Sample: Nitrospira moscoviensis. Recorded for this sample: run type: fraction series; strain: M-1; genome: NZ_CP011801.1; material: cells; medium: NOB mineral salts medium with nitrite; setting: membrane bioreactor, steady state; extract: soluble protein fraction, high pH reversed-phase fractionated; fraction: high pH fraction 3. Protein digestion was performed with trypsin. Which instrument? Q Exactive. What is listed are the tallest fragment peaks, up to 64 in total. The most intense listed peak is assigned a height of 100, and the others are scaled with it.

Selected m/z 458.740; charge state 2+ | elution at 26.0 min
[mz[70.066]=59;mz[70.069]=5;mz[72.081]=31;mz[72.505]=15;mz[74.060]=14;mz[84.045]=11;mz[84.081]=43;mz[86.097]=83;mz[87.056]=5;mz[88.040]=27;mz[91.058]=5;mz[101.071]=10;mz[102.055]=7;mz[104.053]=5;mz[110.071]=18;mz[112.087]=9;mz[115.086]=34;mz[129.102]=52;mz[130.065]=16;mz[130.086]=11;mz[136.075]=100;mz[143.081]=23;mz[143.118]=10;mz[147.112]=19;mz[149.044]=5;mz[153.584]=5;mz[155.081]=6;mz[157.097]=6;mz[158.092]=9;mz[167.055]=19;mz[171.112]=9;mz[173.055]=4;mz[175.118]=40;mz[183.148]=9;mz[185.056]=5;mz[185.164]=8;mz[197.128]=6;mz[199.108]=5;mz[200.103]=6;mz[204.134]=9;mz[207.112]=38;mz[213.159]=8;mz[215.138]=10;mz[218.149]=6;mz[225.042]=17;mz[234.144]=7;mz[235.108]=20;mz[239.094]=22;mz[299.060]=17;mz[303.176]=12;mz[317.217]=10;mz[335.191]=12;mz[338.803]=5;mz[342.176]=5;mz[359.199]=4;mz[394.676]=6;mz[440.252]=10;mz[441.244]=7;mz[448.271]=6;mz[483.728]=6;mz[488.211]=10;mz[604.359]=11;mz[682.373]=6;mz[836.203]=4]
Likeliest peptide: YAAYLTSK [0.98]
PTMs: none
Molecular formula: C43H65N9O13
Intensity explained: 40%
Order taken from the database: Y1-A2, A3-Y4
Peak labels:
ion	m/z
y1+	147.112
y2+	234.144
y3+	335.191
y4+	448.271
y6+	682.373
b2+	235.108
y1-H2O+	129.102
y1-NH3+	130.086
a2+	207.112
imm. T	74.060
imm. K-NH3	84.081
imm. L/I	86.097
imm. Y	136.075